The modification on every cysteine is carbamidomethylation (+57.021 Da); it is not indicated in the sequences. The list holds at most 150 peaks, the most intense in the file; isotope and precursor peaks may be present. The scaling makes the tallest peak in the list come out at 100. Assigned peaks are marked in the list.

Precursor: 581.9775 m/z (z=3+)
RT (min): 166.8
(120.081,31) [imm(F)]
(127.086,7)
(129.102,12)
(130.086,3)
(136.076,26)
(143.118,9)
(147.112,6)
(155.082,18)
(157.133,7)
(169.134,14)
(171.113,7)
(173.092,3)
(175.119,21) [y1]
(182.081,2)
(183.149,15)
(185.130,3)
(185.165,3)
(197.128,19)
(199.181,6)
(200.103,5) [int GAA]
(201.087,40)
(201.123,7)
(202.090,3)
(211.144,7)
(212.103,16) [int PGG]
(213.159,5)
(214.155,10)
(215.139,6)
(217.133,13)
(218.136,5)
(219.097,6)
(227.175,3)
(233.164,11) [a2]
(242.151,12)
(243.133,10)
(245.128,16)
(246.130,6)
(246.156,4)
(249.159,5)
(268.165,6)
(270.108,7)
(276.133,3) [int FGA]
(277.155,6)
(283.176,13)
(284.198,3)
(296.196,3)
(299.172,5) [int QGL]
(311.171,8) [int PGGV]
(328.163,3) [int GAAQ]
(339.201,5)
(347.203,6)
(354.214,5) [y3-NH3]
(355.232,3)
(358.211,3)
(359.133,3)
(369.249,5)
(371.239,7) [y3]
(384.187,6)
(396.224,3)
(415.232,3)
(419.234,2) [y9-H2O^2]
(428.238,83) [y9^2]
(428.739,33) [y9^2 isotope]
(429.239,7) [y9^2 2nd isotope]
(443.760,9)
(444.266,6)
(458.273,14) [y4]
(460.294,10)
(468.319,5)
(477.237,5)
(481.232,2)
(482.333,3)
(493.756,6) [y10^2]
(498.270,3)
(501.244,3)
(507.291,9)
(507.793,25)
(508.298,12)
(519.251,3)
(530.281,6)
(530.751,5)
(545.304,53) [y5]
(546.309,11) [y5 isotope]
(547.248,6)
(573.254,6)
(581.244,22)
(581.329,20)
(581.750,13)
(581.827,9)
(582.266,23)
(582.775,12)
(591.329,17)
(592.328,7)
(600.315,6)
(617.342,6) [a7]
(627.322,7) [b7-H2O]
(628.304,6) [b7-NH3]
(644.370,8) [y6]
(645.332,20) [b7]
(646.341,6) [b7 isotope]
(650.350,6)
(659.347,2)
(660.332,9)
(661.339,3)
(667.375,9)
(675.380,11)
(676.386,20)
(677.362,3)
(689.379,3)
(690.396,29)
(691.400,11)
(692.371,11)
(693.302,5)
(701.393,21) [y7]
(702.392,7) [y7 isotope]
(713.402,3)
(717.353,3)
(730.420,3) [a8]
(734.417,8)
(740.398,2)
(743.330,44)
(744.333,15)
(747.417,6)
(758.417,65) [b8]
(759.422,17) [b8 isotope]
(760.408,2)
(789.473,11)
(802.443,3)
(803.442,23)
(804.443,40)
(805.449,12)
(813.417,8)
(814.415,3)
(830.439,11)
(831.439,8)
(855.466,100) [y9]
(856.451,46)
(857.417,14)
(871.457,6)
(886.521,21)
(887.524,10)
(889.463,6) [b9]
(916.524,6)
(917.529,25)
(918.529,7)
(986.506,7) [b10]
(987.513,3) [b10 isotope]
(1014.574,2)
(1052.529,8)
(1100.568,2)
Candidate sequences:
- IFGAAQGLMPGGVSSPVR [99%]
Modifications: none | Molecular formula: C77H126N22O22S | Matched intensity: 35% | Precursor neutral mass: 1742.911 Da | Residues whose order the peaks leave open: I1-G7, P16-V17

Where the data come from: Conditions of this sample: organism: Synechococcus; treatment: uninfected. Cleavage enzyme: trypsin. Instrument used: Q Exactive. Fragmentation used: HCD.